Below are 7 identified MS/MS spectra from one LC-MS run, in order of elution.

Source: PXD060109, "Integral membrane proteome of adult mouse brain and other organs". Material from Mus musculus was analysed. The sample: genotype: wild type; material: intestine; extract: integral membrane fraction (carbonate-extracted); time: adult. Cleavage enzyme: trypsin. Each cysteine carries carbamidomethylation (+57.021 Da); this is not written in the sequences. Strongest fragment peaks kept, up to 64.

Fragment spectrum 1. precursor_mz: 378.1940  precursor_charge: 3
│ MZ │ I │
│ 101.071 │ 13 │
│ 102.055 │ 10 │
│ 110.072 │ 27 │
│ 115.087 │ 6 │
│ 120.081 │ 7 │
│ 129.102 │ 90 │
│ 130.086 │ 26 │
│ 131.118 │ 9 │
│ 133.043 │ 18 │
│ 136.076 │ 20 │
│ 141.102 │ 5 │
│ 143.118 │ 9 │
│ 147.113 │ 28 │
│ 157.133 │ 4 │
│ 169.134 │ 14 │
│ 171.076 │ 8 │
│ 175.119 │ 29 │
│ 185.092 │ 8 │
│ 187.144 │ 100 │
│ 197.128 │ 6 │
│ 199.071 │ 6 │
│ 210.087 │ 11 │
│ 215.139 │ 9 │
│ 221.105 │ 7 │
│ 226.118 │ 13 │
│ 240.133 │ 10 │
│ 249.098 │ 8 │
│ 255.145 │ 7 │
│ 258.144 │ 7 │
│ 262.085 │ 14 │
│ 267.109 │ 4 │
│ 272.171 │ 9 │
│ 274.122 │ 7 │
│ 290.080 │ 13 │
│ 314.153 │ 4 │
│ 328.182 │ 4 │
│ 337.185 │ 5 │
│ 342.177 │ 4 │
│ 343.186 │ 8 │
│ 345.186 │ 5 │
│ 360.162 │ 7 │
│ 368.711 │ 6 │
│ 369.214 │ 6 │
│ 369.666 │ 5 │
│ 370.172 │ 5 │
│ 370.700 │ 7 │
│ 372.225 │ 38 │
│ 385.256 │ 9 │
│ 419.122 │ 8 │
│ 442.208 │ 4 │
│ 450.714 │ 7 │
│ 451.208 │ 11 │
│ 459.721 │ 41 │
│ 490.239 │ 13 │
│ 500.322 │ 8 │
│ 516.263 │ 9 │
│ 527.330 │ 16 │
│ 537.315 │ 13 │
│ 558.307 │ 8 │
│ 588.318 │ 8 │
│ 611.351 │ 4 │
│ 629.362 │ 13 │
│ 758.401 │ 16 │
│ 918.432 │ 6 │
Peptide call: TLCEEKPQK
Reliability: very high
Modifications: only the fixed ones
Elemental formula: C47H81N13O17S
Theoretical neutral mass: 1131.5594 Da
Mass error: +0.7 ppm
Fragment annotation: 147.113 = y1, 372.225 = y3, 500.322 = y4, 629.362 = y5, 758.401 = y6, 918.432 = y7, 459.721 = y7++, 516.263 = y8++, 215.139 = b2, 129.102 = y1-H2O, 130.086 = y1-NH3, 258.144 = y2-NH3, 611.351 = y5-H2O, 370.700 = y6-H2O++, 450.714 = y7-H2O++, 451.208 = y7-NH3++, 197.128 = b2-H2O, 187.144 = a2, 419.122 = int(CEE), 101.071 = Q immonium, 102.055 = E immonium, 133.043 = C(cam) immonium

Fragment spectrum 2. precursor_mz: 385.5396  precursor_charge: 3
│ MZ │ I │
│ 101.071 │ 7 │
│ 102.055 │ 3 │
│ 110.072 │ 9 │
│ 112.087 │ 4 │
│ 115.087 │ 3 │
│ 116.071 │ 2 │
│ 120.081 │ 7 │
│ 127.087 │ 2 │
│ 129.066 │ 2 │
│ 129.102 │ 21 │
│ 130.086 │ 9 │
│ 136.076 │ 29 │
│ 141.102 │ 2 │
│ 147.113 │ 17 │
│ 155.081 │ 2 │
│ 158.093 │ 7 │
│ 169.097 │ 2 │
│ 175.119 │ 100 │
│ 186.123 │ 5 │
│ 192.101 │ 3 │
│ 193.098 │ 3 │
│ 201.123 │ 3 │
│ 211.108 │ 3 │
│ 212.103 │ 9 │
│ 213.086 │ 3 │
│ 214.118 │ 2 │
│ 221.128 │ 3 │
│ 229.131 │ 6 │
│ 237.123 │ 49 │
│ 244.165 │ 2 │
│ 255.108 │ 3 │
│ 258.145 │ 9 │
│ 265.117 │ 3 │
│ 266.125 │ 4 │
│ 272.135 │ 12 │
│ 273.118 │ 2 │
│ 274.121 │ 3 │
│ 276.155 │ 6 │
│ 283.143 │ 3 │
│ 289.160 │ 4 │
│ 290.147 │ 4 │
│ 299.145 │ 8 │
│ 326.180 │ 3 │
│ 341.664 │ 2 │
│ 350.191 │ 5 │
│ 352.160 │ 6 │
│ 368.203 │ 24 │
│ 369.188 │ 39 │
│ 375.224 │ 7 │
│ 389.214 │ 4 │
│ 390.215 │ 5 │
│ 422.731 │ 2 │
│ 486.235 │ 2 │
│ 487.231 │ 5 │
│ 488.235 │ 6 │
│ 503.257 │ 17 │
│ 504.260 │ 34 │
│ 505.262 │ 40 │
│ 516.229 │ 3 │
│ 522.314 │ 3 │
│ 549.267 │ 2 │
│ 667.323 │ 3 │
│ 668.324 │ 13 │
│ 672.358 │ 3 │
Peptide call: KYSSTNVVEK
Reliability: high
Modifications: none
Elemental formula: C50H83N13O18
Theoretical neutral mass: 1153.5979 Da
Mass error: -0.8 ppm
Fragment annotation: 147.113 = y1, 276.155 = y2, 375.224 = y3, 129.102 = y1-H2O, 130.086 = y1-NH3, 258.145 = y2-H2O, 672.358 = y6-NH3, 549.267 = b5-H2O, 102.055 = E immonium, 136.076 = Y immonium

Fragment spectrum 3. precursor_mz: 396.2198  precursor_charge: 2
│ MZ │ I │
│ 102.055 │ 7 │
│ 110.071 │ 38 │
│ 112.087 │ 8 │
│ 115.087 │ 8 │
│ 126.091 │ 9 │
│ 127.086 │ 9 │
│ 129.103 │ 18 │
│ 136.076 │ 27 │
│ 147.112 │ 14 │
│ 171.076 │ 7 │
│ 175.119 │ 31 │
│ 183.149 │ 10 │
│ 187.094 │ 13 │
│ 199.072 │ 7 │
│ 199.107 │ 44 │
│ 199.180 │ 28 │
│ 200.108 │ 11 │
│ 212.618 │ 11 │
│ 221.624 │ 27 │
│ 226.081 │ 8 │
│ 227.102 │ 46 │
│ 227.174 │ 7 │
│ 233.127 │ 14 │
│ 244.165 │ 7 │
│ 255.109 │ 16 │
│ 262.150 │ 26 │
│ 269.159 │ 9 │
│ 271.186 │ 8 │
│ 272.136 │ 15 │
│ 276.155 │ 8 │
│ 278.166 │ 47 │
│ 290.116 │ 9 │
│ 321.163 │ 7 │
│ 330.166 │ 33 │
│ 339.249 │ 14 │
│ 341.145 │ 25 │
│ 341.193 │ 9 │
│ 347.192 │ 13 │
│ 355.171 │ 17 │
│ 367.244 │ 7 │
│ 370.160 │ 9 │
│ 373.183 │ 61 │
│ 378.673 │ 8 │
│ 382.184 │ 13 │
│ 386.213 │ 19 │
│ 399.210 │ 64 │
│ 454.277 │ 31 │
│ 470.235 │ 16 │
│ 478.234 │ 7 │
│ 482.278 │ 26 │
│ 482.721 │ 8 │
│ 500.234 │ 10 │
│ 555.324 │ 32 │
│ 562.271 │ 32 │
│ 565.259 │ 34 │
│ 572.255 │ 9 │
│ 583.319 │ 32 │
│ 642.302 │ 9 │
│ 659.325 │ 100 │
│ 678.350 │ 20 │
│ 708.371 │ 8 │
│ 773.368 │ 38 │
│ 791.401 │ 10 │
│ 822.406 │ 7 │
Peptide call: ILSMAEK
Reliability: high
Modifications: none
Elemental formula: C34H62N8O11S
Theoretical neutral mass: 790.4259 Da
Mass error: -1.0 ppm
Fragment annotation: 147.112 = y1, 276.155 = y2, 347.192 = y3, 478.234 = y4, 565.259 = y5, 678.350 = y6, 227.174 = b2, 129.103 = y1-H2O, 330.166 = y3-NH3, 199.180 = a2, 102.055 = E immonium
Probable co-eluting peptide: TDRPLPENPYHSR, charge 4, m/z 396.20; its peaks: 175.119 = y1, 262.150 = y2, 373.183 = b3, 399.210 = y3, 470.235 = b4, 562.271 = y4, 583.319 = b5, 659.325 = y5, 773.368 = y6

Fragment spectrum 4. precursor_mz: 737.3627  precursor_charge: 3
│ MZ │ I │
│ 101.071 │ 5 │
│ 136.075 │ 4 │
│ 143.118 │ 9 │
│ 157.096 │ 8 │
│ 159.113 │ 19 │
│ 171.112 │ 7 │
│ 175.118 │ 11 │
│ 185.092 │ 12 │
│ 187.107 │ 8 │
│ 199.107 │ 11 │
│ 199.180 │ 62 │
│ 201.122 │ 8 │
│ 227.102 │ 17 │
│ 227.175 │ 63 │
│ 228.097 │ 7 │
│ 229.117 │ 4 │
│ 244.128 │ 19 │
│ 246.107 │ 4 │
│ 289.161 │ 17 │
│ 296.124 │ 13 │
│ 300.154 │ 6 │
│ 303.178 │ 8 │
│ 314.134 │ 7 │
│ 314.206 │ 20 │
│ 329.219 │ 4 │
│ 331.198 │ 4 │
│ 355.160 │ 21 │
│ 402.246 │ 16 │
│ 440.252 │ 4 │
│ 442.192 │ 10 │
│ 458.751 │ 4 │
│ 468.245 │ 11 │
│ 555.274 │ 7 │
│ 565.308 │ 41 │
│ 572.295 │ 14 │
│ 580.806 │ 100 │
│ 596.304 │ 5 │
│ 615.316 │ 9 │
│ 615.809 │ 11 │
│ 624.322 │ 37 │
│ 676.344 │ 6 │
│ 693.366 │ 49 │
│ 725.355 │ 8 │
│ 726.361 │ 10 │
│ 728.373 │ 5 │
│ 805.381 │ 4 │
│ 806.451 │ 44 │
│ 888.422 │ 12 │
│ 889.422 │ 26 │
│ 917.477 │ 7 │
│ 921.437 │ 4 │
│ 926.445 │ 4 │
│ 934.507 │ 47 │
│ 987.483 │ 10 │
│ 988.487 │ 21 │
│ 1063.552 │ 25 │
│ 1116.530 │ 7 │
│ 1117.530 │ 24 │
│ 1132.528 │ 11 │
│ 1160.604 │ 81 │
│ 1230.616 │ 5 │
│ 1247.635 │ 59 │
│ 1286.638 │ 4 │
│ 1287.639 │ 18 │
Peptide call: TSGILESINYPNPYDKDQR
Reliability: high
Modifications: none
Elemental formula: C96H148N26O34
Theoretical neutral mass: 2209.0651 Da
Mass error: +0.5 ppm
Fragment annotation: 175.118 = y1, 303.178 = y2, 921.437 = y7, 1132.528 = y9, 805.381 = y13++, 926.445 = y15++, 246.107 = b3, 228.097 = b3-H2O, 888.422 = b16-NH3++, 101.071 = Q immonium, 136.075 = Y immonium
Probable co-eluting peptide: LLSPEQLQYLNR, charge 2, m/z 737.41; its peaks: 227.175 = b2, 289.161 = y2, 314.206 = b3, 402.246 = y3, 565.308 = y4, 693.366 = y5, 806.451 = y6, 934.507 = y7, 1063.552 = y8, 1160.604 = y9, 1247.635 = y10

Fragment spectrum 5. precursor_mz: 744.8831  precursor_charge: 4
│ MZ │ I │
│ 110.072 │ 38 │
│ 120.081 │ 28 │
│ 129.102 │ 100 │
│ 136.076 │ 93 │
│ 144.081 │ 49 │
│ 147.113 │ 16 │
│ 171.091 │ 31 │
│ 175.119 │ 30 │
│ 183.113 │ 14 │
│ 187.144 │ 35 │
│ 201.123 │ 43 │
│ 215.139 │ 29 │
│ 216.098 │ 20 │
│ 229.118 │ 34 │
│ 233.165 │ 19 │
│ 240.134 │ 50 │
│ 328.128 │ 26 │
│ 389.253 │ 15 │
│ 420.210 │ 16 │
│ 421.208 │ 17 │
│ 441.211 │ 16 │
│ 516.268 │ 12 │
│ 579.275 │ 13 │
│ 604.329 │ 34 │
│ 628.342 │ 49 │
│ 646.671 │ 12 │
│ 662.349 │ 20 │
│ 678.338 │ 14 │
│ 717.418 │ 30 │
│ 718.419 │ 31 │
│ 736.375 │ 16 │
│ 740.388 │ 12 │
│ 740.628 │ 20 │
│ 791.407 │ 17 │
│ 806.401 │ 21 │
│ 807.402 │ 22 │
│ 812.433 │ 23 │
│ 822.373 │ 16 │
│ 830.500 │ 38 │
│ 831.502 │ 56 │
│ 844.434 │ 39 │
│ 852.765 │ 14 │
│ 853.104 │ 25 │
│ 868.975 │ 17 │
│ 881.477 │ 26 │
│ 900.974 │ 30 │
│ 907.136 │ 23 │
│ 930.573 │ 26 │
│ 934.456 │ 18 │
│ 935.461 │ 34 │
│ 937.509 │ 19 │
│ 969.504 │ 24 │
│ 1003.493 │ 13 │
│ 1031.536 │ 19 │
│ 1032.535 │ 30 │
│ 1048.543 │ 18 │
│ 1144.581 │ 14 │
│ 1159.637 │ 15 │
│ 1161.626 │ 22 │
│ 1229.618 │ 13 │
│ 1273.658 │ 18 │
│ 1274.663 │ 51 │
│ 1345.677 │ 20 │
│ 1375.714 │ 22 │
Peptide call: EKYGDVFTVHLGPRPVVM[+15.9949]LCGTDTIR
Reliability: high
Modifications: oxidation on M18
Elemental formula: C131H210N36O39S2
Theoretical neutral mass: 2975.4997 Da
Mass error: +1.2 ppm
Fragment annotation: 175.119 = y1, 389.253 = y3, 662.349 = y6, 822.373 = y7, 935.461 = y8, 844.434 = y15++, 900.974 = y16++, 969.504 = y17++, 646.671 = y17+++, 852.765 = y23+++, 907.136 = y24+++, 421.208 = b3, 791.407 = b21+++, 807.402 = y14-NH3++, 812.433 = y15-CH4SO++, 868.975 = y16-CH4SO++, 937.509 = y17-CH4SO++, 240.134 = b2-H2O, 740.388 = p-H2O++++, 740.628 = p-NH3++++, 110.072 = H immonium, 120.081 = F immonium, 136.076 = Y immonium, 853.104 = y23+++ 13C
Probable co-eluting peptide: ITDNDVLIAIDSAK, charge 2, m/z 744.40; its peaks: 147.113 = y1, 215.139 = b2, 420.210 = y4, 604.329 = y6, 717.418 = y7, 830.500 = y8, 1273.658 = y12

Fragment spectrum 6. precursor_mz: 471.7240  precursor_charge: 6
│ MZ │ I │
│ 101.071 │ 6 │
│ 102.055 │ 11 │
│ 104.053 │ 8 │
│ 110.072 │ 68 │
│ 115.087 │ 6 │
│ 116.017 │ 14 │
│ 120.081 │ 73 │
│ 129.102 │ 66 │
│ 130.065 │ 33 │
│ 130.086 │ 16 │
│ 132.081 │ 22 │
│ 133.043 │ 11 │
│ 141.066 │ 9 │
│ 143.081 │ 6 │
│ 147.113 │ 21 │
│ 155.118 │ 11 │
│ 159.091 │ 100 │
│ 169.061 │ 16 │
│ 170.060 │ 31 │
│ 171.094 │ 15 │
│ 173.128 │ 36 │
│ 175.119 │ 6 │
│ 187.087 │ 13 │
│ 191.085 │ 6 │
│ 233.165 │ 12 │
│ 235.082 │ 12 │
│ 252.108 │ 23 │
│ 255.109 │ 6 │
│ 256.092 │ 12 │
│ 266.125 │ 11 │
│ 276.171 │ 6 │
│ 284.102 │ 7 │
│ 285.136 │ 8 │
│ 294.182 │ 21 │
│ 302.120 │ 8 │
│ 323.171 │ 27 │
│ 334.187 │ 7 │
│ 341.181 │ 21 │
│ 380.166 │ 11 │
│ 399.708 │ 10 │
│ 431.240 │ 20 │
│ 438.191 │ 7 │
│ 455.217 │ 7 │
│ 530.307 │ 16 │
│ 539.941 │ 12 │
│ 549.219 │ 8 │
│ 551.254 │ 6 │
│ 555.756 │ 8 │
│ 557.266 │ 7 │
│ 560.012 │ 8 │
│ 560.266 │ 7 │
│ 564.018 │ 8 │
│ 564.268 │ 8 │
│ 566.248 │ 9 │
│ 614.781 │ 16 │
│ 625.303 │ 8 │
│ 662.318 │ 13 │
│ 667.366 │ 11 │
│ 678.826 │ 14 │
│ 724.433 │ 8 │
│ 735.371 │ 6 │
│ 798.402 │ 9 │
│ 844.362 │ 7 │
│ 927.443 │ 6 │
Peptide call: EGSIWNHQPCFLKDWEMHVHFK
Reliability: very high
Modifications: only the fixed ones
Elemental formula: C130H181N35O33S2
Theoretical neutral mass: 2824.3002 Da
Mass error: +0.0 ppm
Fragment annotation: 147.113 = y1, 294.182 = y2, 431.240 = y3, 530.307 = y4, 667.366 = y5, 334.187 = y5++, 798.402 = y6, 399.708 = y6++, 927.443 = y7, 557.266 = y8++, 614.781 = y9++, 678.826 = y10++, 735.371 = y11++, 625.303 = y14+++, 129.102 = y1-H2O, 130.086 = y1-NH3, 276.171 = y2-H2O, 455.217 = y7-H2O++, 169.061 = b2-H2O, 256.092 = b3-H2O, 102.055 = a1, 252.108 = int(NH), 266.125 = int(HQ), 285.136 = int(HF), 380.166 = int(NHQ), 438.191 = int(WNH), 566.248 = int(WNHQ), 101.071 = Q immonium, 104.053 = M immonium, 110.072 = H immonium, 120.081 = F immonium, 133.043 = C(cam) immonium, 159.091 = W immonium

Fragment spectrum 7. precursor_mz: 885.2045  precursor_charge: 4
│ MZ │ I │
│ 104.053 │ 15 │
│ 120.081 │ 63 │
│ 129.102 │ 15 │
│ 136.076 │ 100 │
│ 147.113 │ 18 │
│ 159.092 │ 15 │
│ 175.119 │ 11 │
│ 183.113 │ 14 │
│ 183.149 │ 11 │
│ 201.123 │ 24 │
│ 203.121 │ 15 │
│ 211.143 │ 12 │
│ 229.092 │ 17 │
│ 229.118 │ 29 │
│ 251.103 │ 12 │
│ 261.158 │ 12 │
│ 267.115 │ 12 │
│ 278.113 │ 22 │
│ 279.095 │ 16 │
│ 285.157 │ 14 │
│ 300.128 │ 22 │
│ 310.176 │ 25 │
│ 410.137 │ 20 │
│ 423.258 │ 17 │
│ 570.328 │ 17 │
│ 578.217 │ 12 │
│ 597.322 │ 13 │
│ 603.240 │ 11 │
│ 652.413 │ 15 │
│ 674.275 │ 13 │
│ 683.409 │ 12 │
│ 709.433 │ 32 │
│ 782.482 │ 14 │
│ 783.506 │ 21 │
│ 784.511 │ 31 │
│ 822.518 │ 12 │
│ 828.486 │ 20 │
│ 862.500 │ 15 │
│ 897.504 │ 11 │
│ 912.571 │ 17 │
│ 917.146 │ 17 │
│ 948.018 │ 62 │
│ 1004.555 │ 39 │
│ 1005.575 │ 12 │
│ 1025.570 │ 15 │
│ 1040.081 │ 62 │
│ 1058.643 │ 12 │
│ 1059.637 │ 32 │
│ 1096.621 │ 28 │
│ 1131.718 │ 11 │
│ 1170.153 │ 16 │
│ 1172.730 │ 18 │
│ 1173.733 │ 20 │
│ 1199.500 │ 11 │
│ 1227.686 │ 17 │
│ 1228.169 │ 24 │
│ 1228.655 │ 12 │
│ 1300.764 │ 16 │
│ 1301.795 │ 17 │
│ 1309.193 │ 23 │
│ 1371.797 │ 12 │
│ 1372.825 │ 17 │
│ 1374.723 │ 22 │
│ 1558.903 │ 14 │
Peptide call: LDYNNAVMYDFLALGDINKDKVQDVLFLYK
Reliability: very high
Modifications: none
Elemental formula: C164H249N37O48S
Theoretical neutral mass: 3536.7901 Da
Mass error: -0.4 ppm
Fragment annotation: 147.113 = y1, 310.176 = y2, 423.258 = y3, 570.328 = y4, 683.409 = y5, 782.482 = y6, 897.504 = y7, 1025.570 = y8, 948.018 = y16++, 1004.555 = y17++, 1040.081 = y18++, 1096.621 = y19++, 1170.153 = y20++, 1227.686 = y21++, 1309.193 = y22++, 1374.723 = y23++, 229.118 = b2, 1199.500 = b10, 129.102 = y1-H2O, 603.240 = b5-NH3, 674.275 = b6-NH3, 201.123 = a2, 229.092 = int(NN), 251.103 = int(DY-CO), 261.158 = int(FL), 278.113 = int(YN), 279.095 = int(DY), 285.157 = int(NAV), 300.128 = int(NNA), 410.137 = int(MYD), 104.053 = M immonium, 120.081 = F immonium, 136.076 = Y immonium
Probable co-eluting peptide: FSSAVGLVTIVECCPVLLGPPLLGR, charge 3, m/z 885.49; its peaks: 175.119 = y1, 652.413 = y6, 709.433 = y7, 822.518 = y8, 1131.718 = y11